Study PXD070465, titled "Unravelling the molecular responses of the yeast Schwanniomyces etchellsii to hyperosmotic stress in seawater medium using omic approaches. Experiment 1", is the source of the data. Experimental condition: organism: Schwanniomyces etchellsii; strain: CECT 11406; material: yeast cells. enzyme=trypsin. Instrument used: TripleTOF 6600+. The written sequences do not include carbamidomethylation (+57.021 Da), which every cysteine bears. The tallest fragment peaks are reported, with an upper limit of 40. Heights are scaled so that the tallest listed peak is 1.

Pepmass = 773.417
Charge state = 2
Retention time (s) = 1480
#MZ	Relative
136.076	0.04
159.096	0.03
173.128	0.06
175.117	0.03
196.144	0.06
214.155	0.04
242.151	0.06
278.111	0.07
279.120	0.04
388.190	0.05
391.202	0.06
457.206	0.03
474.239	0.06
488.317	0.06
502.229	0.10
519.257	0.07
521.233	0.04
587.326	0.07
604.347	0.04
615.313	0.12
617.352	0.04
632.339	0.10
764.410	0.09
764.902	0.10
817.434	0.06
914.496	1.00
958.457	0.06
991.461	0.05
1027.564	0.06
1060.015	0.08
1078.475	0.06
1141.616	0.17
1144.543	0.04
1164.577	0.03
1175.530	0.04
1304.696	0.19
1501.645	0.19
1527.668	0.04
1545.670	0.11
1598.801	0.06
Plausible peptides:
#1 QLYNIPEAETVIR 0.99
Elemental formula: C69H112N18O22
Explained intensity: 67%
Observed mass: 1544.819 Da
Identified fragments: 136.08 imm Y, 175.12 y1, 214.16 a2, 242.15 b2, 278.11 int(YN), 388.19 b3-NH3, 488.32 y4, 502.23 b4-NH3, 519.26 b4, 604.35 a5, 615.31 b5-NH3, 617.35 y5, 632.34 b5, 764.41 precursor-H2O++, 764.90 precursor-NH3++, 817.43 y7, 914.50 y8, 1027.56 y9, 1141.62 y10, 1304.70 y11
Likely co-fragmented peptide: YSTGDHLAIWPSNCDENVLK, 3+, precursor 773.70. Ions: 958.46 b9, 1078.48 y9, 1144.54 b10, 1175.53 y10